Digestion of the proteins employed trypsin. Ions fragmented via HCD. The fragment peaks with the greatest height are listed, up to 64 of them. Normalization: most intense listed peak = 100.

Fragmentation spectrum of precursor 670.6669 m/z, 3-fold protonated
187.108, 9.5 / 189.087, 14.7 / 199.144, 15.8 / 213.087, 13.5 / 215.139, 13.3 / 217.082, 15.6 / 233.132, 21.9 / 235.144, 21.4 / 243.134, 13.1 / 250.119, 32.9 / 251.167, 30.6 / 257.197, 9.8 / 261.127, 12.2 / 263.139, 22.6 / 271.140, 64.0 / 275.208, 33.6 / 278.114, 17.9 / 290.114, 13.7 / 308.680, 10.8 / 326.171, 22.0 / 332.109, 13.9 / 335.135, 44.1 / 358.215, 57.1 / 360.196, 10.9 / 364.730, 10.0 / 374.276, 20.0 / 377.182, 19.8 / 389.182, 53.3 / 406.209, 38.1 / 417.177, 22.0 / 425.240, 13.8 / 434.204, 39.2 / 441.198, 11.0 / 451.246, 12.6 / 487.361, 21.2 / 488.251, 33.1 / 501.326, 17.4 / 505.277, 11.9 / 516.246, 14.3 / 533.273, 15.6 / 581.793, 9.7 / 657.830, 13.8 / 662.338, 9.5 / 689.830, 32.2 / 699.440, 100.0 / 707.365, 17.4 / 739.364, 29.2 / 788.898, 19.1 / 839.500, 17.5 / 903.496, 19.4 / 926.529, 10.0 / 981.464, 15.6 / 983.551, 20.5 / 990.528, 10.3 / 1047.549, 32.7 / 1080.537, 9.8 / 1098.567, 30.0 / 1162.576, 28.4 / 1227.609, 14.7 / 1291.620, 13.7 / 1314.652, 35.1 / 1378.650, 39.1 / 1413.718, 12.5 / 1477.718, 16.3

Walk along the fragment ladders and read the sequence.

The neutral mass of the precursor (m/z 670.6669, 3+) is 2008.979 Da.

Reading the y ions from the C-terminus, with water plus a proton (19.018) as the start:
y2 275.208: +256.190 = perhaps K + K
y3 374.276: +99.068 = V
y4 487.361: +113.085 = L/I
y6 699.440: +212.079 = a gap that could be D + P
y8 903.496: +204.056 = a gap that could be C + T, or G + M(+15.99)
y9 990.528: +87.032 = S
y10 1047.549: +57.021 = G
y11 1162.576: +115.027 = D
y12 1291.620: +129.044 = E
y13 1378.650: +87.030 = S
y14 1477.718: +99.068 = V
The gap from the last y ion to the whole peptide (MH+) is 532.27, which corresponds to an unread stretch

b-ion series, N-terminus onward, starting at 1.007 (a proton):
b? 271.140: +270.133 = a gap that could be N + R
b? 434.204: +163.064 = Y
b? 533.273: +99.069 = V

Putting the steps together: (270.133 Da)YVVSEDGS(204.056 Da)(212.079 Da)LV(256.190 Da). This is not a full sequence. Mass does not tell L from I, so L stands for either.

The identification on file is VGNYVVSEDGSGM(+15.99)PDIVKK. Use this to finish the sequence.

VGN weighs 270.133, for the gap of 270.133.
GM(+15.99) weighs 204.057, for the gap of 204.056.
PD weighs 212.080, for the gap of 212.079.
KK weighs 256.190, for the gap of 256.190.
The whole peptide comes to 2008.978 Da, against 2008.979 measured.

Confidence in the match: very high
Labelled peaks:
int VS: 187.108
int SE-CO: 189.087
int VV: 199.144
int PD: 213.087
int SE: 217.082
int YV-CO: 235.144
int NY-CO: 250.119
y2-H2O: 257.197
int YV: 263.139
b3: 271.140
y2: 275.208
int NY: 278.114
int PDI: 326.171
int SED: 332.109
int GNY: 335.135
y3: 374.276
int NYV: 377.182
a4: 406.209
b4-NH3: 417.177
int PDIV: 425.240
b4: 434.204
y4: 487.361
a5: 505.277
b5-NH3: 516.246
b5: 533.273
y11^2: 581.793
y13-CH4SO^2: 657.830
y13^2: 689.830
y6: 699.440
y14-CH4SO^2: 707.365
y14^2: 739.364
y15^2: 788.898
y8-CH4SO: 839.500
y8: 903.496
y9-CH4SO: 926.529
y10-CH4SO: 983.551
y9: 990.528
y10: 1047.549
y11: 1162.576
y12: 1291.620
y13-CH4SO: 1314.652
y13: 1378.650
y14-CH4SO: 1413.718
y14: 1477.718